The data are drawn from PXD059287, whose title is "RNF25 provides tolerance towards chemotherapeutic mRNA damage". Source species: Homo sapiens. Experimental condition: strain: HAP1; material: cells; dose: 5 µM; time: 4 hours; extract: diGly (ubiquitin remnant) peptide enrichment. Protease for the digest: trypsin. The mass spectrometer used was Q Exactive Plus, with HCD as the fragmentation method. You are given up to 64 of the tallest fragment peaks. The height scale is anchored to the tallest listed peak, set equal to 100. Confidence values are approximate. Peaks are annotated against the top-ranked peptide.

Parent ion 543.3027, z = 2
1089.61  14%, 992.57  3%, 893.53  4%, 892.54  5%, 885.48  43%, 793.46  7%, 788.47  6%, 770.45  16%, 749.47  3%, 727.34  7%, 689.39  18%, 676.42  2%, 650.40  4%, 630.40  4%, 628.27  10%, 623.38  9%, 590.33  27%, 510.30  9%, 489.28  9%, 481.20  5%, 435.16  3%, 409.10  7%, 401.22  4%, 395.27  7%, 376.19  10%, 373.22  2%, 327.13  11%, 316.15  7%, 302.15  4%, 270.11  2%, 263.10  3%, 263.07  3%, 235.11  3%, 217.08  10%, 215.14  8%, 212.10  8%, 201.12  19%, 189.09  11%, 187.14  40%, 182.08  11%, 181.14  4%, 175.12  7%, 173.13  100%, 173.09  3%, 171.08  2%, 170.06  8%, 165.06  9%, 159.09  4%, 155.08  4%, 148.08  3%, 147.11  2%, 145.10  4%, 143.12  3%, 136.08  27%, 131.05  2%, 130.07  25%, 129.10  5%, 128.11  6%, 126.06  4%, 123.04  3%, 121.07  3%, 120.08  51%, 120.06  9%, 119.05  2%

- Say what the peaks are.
  - y1, 181.14
- y3, 395.27
- y4, 510.30
- y5, 623.38
- y6, 770.45
- y7, 885.48
- b2, 201.12
- b3, 316.15
- a2, 173.13
- imm F, 120.08

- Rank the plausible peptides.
  TVDFIDLTR(+6) [0.99]

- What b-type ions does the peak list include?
  b2 and b3.

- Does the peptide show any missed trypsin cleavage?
  There are none.